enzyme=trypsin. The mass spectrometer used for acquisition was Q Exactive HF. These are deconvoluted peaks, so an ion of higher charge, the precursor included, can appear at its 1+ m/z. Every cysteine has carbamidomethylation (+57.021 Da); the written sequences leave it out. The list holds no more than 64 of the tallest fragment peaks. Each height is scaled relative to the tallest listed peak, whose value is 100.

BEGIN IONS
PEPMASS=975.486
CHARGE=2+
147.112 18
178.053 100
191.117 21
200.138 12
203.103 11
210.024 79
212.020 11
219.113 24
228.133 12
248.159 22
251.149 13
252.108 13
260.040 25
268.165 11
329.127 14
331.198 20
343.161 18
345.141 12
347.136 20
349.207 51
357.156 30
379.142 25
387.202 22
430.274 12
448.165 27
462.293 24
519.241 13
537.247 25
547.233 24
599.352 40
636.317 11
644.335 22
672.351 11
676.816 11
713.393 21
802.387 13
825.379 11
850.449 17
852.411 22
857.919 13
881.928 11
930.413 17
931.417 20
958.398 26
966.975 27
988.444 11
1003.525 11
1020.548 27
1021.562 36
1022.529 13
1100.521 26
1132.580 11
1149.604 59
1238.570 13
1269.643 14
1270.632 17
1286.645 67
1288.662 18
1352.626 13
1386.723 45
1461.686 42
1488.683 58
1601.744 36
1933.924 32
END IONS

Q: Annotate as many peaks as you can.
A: 147.112 [y1]; 191.117 [a2]; 203.103 [int TT]; 219.113 [b2]; 248.159 [y2]; 251.149 [int LH]; 252.108 [int HN]; 329.127 [int CSV-H2O]; 331.198 [y3-H2O]; 347.136 [int CSV]; 349.207 [y3]; 379.142 [b3]; 448.165 [b4-H2O]; 462.293 [y4]; 547.233 [b5-H2O]; 599.352 [y5]; 713.393 [y6]; 850.449 [y7]; 857.919 [y15-NH3^2+]; 930.413 [b8]; 966.975 [p-NH3^2+]; 1003.525 [y9-NH3]; 1020.548 [y9]; 1100.521 [b10]; 1132.580 [y10-NH3]; 1149.604 [y10]; 1269.643 [y11-NH3]; 1286.645 [y11]; 1488.683 [b13]; 1601.744 [b14]

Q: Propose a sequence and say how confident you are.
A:
* FACSVVHEGLHNHLTTK 0.99